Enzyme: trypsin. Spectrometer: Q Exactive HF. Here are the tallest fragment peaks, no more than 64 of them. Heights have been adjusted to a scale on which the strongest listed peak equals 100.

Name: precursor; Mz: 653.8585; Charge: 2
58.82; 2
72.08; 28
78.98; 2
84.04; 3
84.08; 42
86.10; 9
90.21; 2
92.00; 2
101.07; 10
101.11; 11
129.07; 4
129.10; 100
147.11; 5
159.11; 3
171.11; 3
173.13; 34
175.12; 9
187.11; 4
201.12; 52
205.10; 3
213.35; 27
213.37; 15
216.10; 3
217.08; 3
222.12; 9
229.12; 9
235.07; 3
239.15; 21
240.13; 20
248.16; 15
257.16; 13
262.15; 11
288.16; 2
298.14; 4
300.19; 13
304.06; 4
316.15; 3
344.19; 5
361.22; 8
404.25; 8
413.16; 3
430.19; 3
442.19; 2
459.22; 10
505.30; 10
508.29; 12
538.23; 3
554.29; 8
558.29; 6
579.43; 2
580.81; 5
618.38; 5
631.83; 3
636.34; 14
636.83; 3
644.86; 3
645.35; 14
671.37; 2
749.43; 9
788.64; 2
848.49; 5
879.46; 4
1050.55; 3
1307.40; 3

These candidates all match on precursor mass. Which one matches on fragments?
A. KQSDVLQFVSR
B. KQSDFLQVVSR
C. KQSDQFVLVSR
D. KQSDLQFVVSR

The answer is KQSDVLQFVSR, option A.

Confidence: 99%
Annotated peaks: 72.08 = V immonium, 84.04 = Q-NH3 immonium, 84.08 = K-NH3 immonium, 86.10 = L/I immonium, 101.07 = Q immonium, 101.11 = a1+, 175.12 = y1+, 239.15 = b2-H2O+, 240.13 = b2-NH3+, 257.16 = b2+, 262.15 = y2+, 344.19 = b3+, 361.22 = y3+, 430.19 = internal QSDV, 442.19 = b4-NH3+, 459.22 = b4+, 508.29 = y4+, 558.29 = b5+, 580.81 = y10-H2O++, 636.34 = y5+, 644.86 = parent-H2O++, 645.35 = parent-NH3++, 671.37 = b6+, 749.43 = y6+, 848.49 = y7+, 1050.55 = y9+
Likely co-fragmented peptide: SLVENM[Oxidation]ITGVTK (2+, m/z 654.35): 147.11 = y1+, 201.12 = b2+, 248.16 = y2+, 300.19 = b3+, 404.25 = y4+, 505.30 = y5+, 618.38 = y6+, 879.46 = y8+